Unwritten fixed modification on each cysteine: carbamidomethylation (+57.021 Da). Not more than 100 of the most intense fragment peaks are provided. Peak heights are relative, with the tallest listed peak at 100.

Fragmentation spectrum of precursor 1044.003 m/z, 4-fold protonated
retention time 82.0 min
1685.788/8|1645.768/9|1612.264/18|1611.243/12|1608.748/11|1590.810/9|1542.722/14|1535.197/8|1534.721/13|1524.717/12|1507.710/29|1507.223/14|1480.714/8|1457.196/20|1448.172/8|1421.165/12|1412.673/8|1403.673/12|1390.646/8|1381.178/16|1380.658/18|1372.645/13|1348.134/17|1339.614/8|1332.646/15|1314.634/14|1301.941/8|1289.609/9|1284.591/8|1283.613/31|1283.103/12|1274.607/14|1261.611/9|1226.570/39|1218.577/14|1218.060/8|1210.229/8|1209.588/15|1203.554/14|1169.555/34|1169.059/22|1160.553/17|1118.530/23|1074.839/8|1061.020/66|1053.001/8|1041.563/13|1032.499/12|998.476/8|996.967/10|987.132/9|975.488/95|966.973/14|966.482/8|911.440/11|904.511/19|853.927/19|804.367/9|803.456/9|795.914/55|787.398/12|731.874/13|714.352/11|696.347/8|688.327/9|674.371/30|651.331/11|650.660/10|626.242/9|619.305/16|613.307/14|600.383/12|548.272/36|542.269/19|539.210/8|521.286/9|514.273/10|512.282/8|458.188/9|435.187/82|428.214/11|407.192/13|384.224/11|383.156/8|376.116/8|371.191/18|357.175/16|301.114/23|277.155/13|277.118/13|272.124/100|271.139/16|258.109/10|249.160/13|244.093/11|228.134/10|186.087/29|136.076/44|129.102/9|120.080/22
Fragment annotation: 600.38: y5, 674.37: y11++, 731.87: y12++ +D, 1590.81: y13 +Q, 795.91: y13++, 975.49: y16++ +PFD, 650.66: y16+++, 1032.50: y17++ +N, 1061.02: y18++ +G, 1118.53: y19++ +D, 1169.06: y20++ +T, 1226.57: y21++ +D, 1283.10: y22++ +L, 1421.17: y24++ +FE, 1507.22: y26++ +TA, 1542.72: y27++ +A, 1611.24: y28++ +H, 272.12: b2 +(+43.01)-DL, 435.19: b3 +Y, 548.27: b4 +L, 619.31: b5 +A, 1160.55: b10, 1261.61: b11 +T, 1332.65: b12 +A, 1608.75: b14 +FE, 129.10: y1-H2O, 966.48: y16-H2O++, 966.97: y16-NH3++, 1218.06: y21-NH3++, 1274.61: y22-NH3++, 1412.67: y24-NH3++, 1448.17: y25-NH3++, 688.33: b6-H2O, 787.40: b7-H2O, 1314.63: b12-H2O, 407.19: a3, 244.09: int. DQ, 249.16: int. LY-CO, 277.12: int. FE, 277.16: int. LY, 357.18: int. QDI, 120.08: Imm-F, 136.08: Imm-Y, 1169.56: y20++ 13C, 1283.61: y22++ 13C
Sequence: (+43.01)-DLYLASVFHATAFELDTDGNPFDQDIYGREELRSPK
Reliability: confident
Modified residues: carbamylation on the N-terminus; Elemental formula: C186H274N48O62; Theoretical neutral mass: 4171.9763 Da; Cleavages seen: 20 of 35; Protein match: Serpin H1 (SERPINH1, P50454); Taxon: Homo sapiens; Order not fixed by the main ion series: D1-L2, S6-F8, F13-E14, P21-D23, I26-E31, L32-K36

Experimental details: The sample comes from Homo sapiens. Enzyme used for proteolysis: trypsin. The fragments were produced by HCD.